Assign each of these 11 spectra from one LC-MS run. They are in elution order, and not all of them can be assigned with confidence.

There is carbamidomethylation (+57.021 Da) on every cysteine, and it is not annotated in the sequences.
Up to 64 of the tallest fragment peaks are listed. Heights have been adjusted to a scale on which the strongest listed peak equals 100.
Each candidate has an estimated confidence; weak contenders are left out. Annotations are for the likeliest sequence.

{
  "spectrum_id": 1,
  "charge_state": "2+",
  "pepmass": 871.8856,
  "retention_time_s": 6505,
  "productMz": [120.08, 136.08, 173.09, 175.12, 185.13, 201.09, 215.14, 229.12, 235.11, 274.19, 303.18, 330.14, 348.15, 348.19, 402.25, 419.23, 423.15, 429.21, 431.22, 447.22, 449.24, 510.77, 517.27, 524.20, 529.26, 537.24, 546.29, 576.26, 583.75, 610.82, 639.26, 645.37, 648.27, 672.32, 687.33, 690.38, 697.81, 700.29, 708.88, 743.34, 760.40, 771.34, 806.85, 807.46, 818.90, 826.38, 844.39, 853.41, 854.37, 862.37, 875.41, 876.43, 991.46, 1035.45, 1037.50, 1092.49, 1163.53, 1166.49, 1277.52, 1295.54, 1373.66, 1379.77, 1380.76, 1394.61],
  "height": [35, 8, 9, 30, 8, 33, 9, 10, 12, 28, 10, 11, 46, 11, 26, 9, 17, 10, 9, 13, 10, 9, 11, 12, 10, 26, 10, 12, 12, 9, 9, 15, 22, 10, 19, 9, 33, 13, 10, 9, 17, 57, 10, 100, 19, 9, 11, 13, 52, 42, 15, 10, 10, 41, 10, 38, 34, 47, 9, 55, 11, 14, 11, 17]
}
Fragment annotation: y1 +R 175.12; y2 +Q 303.18; y3 +V 402.25; y4 +D 517.27; y5 +K 645.37; y6 +D 760.40; y7 +D 875.41; y8 +C 1035.45; y9 +M 1166.49; y9++ 583.75; y10 +E 1295.54; y10++ 648.27; y11 +V 1394.61; y11++ 697.81; y12++ +F 771.34; y13++ +A 806.85; b2 +EA 201.09; b3 +F 348.15; b4 +V 447.22; b5 +E 576.26; y10-H2O 1277.52; y10-H2O++ 639.26; b3-H2O 330.14; b4-H2O 429.21; a2 173.09; a4 419.23; precursor-H2O++ 862.37; int(VE) 229.12; immonium F 120.08
Candidates, best first:
1. EAFVEMCDDKDVQR via the M+1 peak, probability 0.99
Chemical formula: C71H112N20O27S2 | Calculated monoisotopic mass: 1740.7447 Da | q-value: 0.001 | Observed mass: 1741.757 Da (M+1 peak)

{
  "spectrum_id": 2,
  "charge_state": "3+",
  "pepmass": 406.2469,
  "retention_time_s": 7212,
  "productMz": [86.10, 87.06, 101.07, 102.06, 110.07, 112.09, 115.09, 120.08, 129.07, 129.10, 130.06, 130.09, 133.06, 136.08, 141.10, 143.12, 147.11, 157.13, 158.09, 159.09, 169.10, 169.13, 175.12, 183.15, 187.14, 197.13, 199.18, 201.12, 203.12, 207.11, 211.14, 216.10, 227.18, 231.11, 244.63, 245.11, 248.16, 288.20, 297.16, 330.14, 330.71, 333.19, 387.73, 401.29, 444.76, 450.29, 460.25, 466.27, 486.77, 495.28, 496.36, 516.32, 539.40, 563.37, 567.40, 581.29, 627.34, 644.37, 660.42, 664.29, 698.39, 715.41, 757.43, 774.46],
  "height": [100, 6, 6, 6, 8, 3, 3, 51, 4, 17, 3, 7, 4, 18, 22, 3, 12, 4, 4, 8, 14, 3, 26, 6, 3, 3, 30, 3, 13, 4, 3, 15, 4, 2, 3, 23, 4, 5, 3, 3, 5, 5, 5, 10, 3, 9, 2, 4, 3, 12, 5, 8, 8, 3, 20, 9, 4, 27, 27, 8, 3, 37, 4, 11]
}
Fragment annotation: y1 +K 147.11; y3 +FR 450.29; y4 +I 563.37; y5 +P 660.42; y5++ 330.71; y6 +N 774.46; y6++ 387.73; y7++ +N 444.76; y8++ +T 495.28; b2 +LI 227.18; y1-H2O 129.10; y1-NH3 130.09; y6-NH3 757.43; y8-NH3++ 486.77; a2 199.18; int(PI-CO) 183.15; int(PI) 211.14; int(TN) 216.10; int(TNN) 330.14; immonium L/I 86.10; immonium N 87.06; immonium R-NH3 112.09; immonium F 120.08
Candidates, best first:
1. LITNNPIFRK via the M+1 peak, probability 0.99
Chemical formula: C56H94N16O14 | Calculated monoisotopic mass: 1214.7135 Da | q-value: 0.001 | Observed mass: 1215.719 Da (M+1 peak)

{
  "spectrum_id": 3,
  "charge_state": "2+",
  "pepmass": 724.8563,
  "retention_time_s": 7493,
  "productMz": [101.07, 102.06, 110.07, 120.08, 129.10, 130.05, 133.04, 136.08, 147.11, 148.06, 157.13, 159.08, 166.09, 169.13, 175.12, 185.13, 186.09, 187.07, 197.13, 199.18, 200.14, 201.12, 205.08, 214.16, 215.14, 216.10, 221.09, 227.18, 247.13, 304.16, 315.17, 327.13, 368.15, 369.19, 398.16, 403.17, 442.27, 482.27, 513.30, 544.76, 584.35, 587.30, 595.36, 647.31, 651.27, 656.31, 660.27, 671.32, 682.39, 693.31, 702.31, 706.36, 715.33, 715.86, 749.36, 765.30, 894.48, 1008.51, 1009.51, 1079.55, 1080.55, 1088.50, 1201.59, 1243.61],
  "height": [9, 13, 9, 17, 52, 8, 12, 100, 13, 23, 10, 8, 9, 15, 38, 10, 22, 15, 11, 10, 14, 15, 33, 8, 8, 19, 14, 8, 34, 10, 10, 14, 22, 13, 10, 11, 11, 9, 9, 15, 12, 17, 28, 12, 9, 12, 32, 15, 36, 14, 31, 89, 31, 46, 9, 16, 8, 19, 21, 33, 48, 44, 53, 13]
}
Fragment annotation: y2 +ID 247.13; b2 +AK 200.14; b4 +IE 442.27; b5 +A 513.30; b6 +A 584.35; b11 1088.50; b11++ 544.76; b12 +I 1201.59; immonium E 102.06; immonium C(cam) 133.04
Candidates, best first:
1. AKIEAAGGTCEIID via the M+1 peak, probability 0.70
2. anything else, probability 0.30
Observed mass: 1447.698 Da (M+1 peak)

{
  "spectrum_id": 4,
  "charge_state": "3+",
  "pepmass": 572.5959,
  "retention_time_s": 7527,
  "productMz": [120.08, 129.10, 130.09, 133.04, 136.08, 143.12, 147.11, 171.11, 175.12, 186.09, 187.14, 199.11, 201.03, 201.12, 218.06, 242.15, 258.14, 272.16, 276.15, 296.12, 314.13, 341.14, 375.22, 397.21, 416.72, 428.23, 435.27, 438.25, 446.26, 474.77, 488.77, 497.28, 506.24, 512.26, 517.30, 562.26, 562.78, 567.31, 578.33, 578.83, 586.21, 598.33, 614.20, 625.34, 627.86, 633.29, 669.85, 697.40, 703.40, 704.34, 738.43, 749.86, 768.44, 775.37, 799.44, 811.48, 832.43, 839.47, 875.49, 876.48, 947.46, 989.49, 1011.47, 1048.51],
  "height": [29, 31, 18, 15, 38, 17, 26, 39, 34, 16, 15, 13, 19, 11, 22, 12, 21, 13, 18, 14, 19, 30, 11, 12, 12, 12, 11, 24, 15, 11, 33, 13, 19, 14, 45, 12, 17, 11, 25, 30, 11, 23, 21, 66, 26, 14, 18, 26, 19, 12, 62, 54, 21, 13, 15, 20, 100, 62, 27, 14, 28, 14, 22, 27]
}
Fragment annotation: y1 +K 147.11; y2 +E 276.15; y3 +V 375.22; y4 +A 446.26; y5 +A 517.30; y7 +SV 703.40; y11 1011.47; y11++ 506.24; y12++ +I 562.78; y14++ +TI 669.85; y15++ +C 749.86; b2 +GC 218.06; y1-H2O 129.10; y1-NH3 130.09; y2-H2O 258.14; int(VAA) 242.15; immonium C(cam) 133.04
Candidates, best first:
1. GCCTIIGGGDSVAAVEK, carrying a sodium ion in place of a proton (+21.982 Da) at an undetermined site, probability 0.90
Observed mass: 1714.766 Da

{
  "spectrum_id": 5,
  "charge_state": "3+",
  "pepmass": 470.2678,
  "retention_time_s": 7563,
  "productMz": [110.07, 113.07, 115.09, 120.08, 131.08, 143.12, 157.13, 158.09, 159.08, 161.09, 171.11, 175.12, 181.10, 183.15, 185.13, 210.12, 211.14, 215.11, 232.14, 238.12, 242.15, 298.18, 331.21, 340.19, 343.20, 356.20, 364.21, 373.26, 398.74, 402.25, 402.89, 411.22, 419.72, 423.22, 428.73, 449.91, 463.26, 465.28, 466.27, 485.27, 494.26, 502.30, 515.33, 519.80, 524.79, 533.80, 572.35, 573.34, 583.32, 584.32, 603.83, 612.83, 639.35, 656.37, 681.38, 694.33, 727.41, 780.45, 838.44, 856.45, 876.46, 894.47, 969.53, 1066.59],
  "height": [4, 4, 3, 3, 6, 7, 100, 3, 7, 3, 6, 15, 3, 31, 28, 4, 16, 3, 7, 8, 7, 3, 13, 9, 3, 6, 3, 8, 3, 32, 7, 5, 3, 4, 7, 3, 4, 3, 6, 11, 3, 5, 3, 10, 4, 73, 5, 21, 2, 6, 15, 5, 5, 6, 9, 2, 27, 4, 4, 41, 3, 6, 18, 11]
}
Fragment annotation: y1 +R 175.12; y2 +G 232.14; y3 +V 331.21; y4 +A 402.25; y5 +L 515.33; y6 +G 572.35; b4 465.28; b9 894.47; y1-NH3 158.09; y2-NH3 215.11; y13-H2O++ 639.35; b9-H2O 876.46; immonium H 110.07
Candidates, best first:
1. LLHTLN(deam)GSGLAVGR, probability 0.75
2. anything else, probability 0.25
Observed mass: 1407.782 Da

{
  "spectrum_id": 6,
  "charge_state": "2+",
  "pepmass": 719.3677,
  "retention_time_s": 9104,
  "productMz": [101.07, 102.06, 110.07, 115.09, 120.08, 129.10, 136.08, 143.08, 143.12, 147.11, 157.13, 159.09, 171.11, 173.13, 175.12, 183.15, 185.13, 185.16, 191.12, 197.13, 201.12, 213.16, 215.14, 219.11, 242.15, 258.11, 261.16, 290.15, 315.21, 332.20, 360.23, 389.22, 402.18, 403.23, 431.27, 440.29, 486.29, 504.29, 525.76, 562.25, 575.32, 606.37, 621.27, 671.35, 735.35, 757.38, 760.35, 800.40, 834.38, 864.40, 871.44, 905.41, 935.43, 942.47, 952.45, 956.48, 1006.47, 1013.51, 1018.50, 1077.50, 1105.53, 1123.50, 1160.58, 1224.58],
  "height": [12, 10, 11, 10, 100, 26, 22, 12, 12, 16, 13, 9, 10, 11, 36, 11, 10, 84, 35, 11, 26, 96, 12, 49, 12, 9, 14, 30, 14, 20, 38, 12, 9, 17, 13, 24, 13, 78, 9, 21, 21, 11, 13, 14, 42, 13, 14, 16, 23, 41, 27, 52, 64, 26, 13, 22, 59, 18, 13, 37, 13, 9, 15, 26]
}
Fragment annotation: y1 +K 147.11; y4 +PM(ox)I 504.29; y5 +A 575.32; y6 +C 735.35; y7 +E 864.40; y8 +A 935.43; y9 +A 1006.47; y10 +A 1077.50; y11 +F 1224.58; b2 +VL 213.16; b3 +F 360.23; b4 +A 431.27; y1-H2O 129.10; y3-H2O 389.22; y4-CH4SO 440.29; y6-CH4SO 671.35; y7-CH4SO 800.40; y8-CH4SO 871.44; y9-CH4SO 942.47; y10-CH4SO 1013.51; y11-CH4SO 1160.58; a2 185.16; int(AA-CO) 115.09; int(AA) 143.08; int(FA-CO) 191.12; int(FA) 219.11; int(LF) 261.16; int(FAA) 290.15; int(LFA) 332.20; immonium E 102.06; immonium F 120.08
Candidates, best first:
1. VLFAAAECAPM(ox)IK via the M+1 peak, probability 0.95
Chemical formula: C64H105N15O18S2 | Calculated monoisotopic mass: 1435.7203 Da | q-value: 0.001 | Observed mass: 1436.721 Da (M+1 peak)

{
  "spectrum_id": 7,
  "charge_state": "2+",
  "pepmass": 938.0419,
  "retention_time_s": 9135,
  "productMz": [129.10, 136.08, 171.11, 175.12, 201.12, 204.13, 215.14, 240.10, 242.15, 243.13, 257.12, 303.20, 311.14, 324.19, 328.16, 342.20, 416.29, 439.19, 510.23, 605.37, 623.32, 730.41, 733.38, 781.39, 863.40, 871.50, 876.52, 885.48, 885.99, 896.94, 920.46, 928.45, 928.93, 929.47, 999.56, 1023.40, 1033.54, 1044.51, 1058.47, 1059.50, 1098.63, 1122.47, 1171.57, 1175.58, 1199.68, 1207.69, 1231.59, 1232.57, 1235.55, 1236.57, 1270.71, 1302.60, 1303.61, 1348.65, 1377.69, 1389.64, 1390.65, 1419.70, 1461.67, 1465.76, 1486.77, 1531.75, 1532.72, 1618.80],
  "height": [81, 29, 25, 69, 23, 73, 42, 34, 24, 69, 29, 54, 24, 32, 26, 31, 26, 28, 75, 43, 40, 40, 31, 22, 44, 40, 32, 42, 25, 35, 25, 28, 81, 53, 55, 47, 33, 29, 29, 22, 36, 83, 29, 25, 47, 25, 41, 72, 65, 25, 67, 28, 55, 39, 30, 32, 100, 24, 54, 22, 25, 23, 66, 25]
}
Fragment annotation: no ion series assigned
Candidates, best first: unidentified
Observed mass: 1874.069 Da

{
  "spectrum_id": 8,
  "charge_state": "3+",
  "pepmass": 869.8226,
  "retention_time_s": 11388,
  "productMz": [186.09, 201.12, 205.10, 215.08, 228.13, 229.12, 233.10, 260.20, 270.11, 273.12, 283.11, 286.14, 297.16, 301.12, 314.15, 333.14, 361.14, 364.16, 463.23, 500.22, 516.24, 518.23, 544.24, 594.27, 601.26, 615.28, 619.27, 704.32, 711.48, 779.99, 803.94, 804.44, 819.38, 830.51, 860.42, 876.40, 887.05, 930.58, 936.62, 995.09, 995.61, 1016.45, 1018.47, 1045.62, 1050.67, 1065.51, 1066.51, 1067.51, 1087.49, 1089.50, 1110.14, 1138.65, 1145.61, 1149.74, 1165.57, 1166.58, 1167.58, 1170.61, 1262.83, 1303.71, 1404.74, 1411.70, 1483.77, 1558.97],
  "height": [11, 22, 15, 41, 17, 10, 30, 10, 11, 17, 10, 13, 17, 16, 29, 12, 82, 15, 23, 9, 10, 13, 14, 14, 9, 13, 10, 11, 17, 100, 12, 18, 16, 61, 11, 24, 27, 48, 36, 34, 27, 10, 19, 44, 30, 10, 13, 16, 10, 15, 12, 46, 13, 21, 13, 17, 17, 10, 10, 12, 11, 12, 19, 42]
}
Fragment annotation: no ion series assigned
Candidates, best first: no confident match
Observed mass: 2606.446 Da

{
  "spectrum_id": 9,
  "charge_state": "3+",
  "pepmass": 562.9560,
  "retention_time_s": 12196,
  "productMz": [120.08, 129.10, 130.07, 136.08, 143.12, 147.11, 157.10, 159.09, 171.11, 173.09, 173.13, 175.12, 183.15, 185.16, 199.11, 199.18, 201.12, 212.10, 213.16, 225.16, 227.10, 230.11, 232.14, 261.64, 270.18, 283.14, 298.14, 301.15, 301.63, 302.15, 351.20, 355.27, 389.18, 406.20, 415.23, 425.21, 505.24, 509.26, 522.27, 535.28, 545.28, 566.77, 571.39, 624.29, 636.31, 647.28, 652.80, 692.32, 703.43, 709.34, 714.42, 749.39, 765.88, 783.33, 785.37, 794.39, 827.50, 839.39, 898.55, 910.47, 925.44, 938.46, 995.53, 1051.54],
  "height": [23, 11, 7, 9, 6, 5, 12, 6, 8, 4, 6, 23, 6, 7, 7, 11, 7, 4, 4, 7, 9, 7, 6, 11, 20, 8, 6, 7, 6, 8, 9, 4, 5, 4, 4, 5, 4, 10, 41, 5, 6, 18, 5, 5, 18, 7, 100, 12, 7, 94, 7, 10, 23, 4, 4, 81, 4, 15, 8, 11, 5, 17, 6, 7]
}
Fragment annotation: y1 +R 175.12; y3 +SY 425.21; y4 +P 522.27; y4++ 261.64; y5 +N 636.31; y6 +L 749.39; y8 +FV 995.53; y9++ +D(na) 566.77; y10++ +D 624.29; y11++ +G 652.80; y12++ +L 709.34; y13++ +L 765.88; y14++ +G 794.39; b2 +VG 157.10; b3 +L 270.18; b7 692.32; b8 +F 839.39; b9 +V 938.46; b10 +L 1051.54; y4-NH3 505.24; a2 129.10; a9 910.47; int(GL-CO) 143.12; int(GL) 171.11; int(VL-CO) 185.16; int(NP) 212.10; int(VL) 213.16; immonium F 120.08; immonium Y 136.08
Candidates, best first:
1. VGLLGDDFVLNPSYR + a sodium ion in place of a proton (+21.982 Da) (site open), probability 0.90
Observed mass: 1685.846 Da

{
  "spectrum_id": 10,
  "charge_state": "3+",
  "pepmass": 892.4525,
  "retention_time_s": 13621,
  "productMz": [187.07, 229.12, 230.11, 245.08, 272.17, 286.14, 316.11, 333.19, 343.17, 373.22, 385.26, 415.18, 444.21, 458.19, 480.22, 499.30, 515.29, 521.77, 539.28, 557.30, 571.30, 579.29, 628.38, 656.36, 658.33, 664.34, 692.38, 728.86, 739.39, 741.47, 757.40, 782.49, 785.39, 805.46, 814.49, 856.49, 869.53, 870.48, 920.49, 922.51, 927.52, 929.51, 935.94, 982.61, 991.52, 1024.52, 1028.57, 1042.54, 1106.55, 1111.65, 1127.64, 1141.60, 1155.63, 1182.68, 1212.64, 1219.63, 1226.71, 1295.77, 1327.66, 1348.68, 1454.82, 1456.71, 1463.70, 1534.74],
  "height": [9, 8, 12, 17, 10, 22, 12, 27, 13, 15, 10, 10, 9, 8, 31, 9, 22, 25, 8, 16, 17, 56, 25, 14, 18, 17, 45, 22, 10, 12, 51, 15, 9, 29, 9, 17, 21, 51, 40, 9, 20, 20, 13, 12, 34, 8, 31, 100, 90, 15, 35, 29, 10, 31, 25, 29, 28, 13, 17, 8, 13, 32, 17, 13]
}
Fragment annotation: y10 1106.55; y11 +L 1219.63; y12 +E 1348.68; y13 +D 1463.70; y14 +A 1534.74; b2 +EG 187.07; b9 927.52; b10 +N(deam) 1042.54; b10++ 521.77; b11 +V 1141.60; b11++ 571.30; b12 +A 1212.64; b13 +D 1327.66; b13++ 664.34; b14 +E 1456.71; b14++ 728.86; b15++ +L 785.39; y11-CH4SO 1155.63; b10-H2O 1024.52; int(N(deam)VA) 286.14; int(ADE) 316.11; int(VADE) 415.18
Candidates, best first:
1. EGDAKLTVLN(deam)VADELEADLIVM(ox)GSR, probability 0.85
2. anything else, probability 0.15
Chemical formula: C113H191N29O43S | Calculated monoisotopic mass: 2674.3371 Da | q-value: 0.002 | Observed mass: 2674.336 Da

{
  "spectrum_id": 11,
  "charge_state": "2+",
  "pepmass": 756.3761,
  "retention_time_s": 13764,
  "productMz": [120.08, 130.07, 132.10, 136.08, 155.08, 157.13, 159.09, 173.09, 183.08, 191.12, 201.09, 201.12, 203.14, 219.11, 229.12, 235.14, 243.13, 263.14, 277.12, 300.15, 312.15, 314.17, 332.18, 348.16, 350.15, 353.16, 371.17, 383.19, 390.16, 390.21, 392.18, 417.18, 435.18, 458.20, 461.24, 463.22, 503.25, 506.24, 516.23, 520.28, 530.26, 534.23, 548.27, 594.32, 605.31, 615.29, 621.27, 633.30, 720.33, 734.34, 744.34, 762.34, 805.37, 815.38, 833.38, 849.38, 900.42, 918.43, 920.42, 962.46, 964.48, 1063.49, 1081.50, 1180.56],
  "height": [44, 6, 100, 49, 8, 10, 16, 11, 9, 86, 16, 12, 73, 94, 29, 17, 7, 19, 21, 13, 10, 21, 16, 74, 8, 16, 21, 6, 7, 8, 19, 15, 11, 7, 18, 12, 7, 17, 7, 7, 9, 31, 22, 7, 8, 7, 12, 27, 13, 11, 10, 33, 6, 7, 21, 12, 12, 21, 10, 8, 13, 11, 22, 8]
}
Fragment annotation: y1 +L 132.10; y2 +A 203.14; y3 +E 332.18; y5 +YV 594.32; y8 +PSW 964.48; b2 +AF 219.11; b3 +E 348.16; b4 +L 461.24; b5 +S 548.27; b8 +PSW 918.43; b9 +Y 1081.50; b10 +V 1180.56; y3-H2O 314.17; b5-H2O 530.26; b8-H2O 900.42; b9-H2O 1063.49; a2 191.12; a5 520.28; int(EA-CO) 173.09; int(EA-H2O) 183.08; int(EA) 201.09; int(LS) 201.12; int(VE) 229.12; int(YV-CO) 235.14; int(EL) 243.13; int(YV) 263.14; int(FE) 277.12; int(VEA) 300.15; int(WY) 350.15; int(PSW-H2O) 353.16; int(PSW) 371.17; int(YVE) 392.18; int(SPSW) 458.20; int(YVEA) 463.22; int(PSWY) 534.23; int(PSWYV) 633.30; int(PSWYVE) 762.34; immonium F 120.08; immonium Y 136.08; immonium W 159.09
Candidates, best first:
1. AFELSPSWYVEAL, probability 0.99
Chemical formula: C73H102N14O21 | Calculated monoisotopic mass: 1510.7344 Da | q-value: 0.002 | Observed mass: 1510.738 Da | Peptide ends: one end was not made by the enzyme

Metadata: Proteins were subjected to digestion with trypsin. Recorded with HCD fragmentation (instrument: Q Exactive).